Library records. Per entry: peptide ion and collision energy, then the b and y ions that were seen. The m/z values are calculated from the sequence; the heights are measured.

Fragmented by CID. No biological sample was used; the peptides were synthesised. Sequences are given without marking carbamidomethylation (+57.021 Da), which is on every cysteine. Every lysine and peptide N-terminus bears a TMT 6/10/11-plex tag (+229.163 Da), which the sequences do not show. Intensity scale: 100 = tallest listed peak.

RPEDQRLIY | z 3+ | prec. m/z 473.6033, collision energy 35
  182.081 5% y1
  193.639 2% b1 2+
  295.165 1% y2
  346.708 2% y5 2+
  364.200 100% b4 2+
  386.271 2% b1
  404.222 36% y6 2+
  428.230 5% b5 2+
  483.324 4% b2
  506.280 5% b6 2+
  562.822 2% b7 2+
  564.350 1% y4
  619.364 4% b8 2+
  692.409 32% y5
  727.394 2% b4
  807.436 2% y6
  1033.531 1% y8

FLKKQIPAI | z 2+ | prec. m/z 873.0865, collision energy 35
  300.192 1% y3
  377.239 2% b1
  490.323 1% b2
  602.923 8% b4 2+
  628.429 1% y7 2+
  666.952 70% b5 2+
  684.971 2% y8 2+
  723.494 100% b6 2+
  772.021 3% b7 2+
  807.539 19% b8 2+
  847.581 3% b3
  898.592 3% y6
  1204.839 2% b4
  1255.850 2% y7
  1332.897 3% b5
  1368.934 2% y8
  1445.981 5% b6

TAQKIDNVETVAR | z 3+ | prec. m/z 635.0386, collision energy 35
  246.156 2% y2
  331.218 4% b1
  345.224 2% y3
  402.255 4% b2
  444.289 13% b4 2+
  446.272 17% y4
  500.831 10% b5 2+
  508.772 1% y9 2+
  530.314 3% b3
  558.345 100% b6 2+
  575.315 7% y5
  615.366 35% b7 2+
  664.901 6% b8 2+
  674.383 6% y6
  687.401 4% y10 2+
  729.422 34% b9 2+
  751.430 5% y11 2+
  779.946 17% b10 2+
  786.949 18% y12 2+
  788.426 47% y7
  829.480 12% b11 2+
  864.998 35% b12 2+
  887.571 2% b4
  903.453 14% y8
  1016.537 5% y9

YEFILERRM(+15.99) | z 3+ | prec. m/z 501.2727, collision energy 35
  166.053 17% y1
  239.631 67% y3 2+
  490.771 50% y7 2+
  522.276 67% b2
  590.832 50% b7 2+
  669.345 100% b3
  782.429 50% b4
  1024.555 67% b6